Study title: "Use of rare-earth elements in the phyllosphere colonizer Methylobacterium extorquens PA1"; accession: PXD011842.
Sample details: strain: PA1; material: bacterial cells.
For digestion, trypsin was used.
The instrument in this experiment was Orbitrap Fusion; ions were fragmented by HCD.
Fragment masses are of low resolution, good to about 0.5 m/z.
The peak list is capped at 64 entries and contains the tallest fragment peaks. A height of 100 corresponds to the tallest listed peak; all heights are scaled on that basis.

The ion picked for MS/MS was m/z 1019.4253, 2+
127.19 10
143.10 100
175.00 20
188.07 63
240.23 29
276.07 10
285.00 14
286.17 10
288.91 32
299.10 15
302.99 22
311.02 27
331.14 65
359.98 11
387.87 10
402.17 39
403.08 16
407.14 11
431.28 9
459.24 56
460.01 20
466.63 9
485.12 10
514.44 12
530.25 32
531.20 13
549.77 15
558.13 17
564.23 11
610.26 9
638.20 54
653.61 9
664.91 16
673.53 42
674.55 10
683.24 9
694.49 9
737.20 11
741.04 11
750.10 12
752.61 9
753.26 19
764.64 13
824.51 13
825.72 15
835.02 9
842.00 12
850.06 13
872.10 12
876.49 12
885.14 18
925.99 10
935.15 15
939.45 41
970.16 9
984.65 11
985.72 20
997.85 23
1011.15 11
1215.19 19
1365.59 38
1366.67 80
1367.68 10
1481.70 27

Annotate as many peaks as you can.
- 143.10: a1
- 331.14: b2
- 459.24: b4
- 638.20: y5
- 673.53: b6
- 939.45: y8
- 402.17: b3
- 1365.59: y12
- 530.25: a5
- 302.99: a2
- 175.00: y1
- 753.26: y6
- 558.13: b5
- 824.51: y7
- 407.14: y3
- 741.04: y13^2
- 674.55: b6 M+1
- 276.07: y2
- 683.24: y12^2
- 431.28: a4

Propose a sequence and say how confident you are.
[+57.0215]-LC[+57.0215]AGVDPNSQDADAC[+57.0215]MTR (90%)

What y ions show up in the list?
y1, y2, y3, y5, y6, y7, y8, y12 and y13.

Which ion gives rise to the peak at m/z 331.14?
Ion: b2. m/z: 331.14. Corresponds to the first 2 residues (LC), charge 1+.